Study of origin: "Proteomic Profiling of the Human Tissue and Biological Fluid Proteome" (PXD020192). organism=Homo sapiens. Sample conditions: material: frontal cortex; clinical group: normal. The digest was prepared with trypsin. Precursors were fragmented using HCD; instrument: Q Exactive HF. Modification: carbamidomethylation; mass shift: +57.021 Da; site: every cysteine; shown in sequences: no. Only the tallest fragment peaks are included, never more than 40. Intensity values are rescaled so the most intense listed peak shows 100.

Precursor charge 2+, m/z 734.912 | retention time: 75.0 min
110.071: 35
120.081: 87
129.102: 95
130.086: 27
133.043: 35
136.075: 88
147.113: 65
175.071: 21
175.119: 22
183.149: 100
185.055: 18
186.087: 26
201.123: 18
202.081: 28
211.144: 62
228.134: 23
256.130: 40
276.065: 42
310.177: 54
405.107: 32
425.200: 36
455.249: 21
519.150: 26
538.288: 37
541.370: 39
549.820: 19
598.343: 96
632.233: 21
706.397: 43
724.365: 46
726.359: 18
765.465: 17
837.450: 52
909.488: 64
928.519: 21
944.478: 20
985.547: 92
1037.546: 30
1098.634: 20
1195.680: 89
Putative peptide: SSVPIGYSHPALLK
Est. probability: 99%
Alternatives: nothing close
Modifications: none | Theoretical neutral mass: 1467.8086 Da | Explained intensity: 44% | Bond coverage: 8 of 13 | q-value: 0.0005 | Protein: 4-aminobutyrate aminotransferase, mitochondrial (ABAT, P80404) | Location: 101-114 | Organism: Homo sapiens
Fragment matches:
110.071	imm(H)
129.102	y1-18
130.086	y1-17
136.075	imm(Y)
147.113	y1
175.071	b2
256.130	b3-18
541.370	y5
549.820	y10(2+)
598.343	y11(2+)
765.465	y7
928.519	y8
985.547	y9
1098.634	y10
1195.680	y11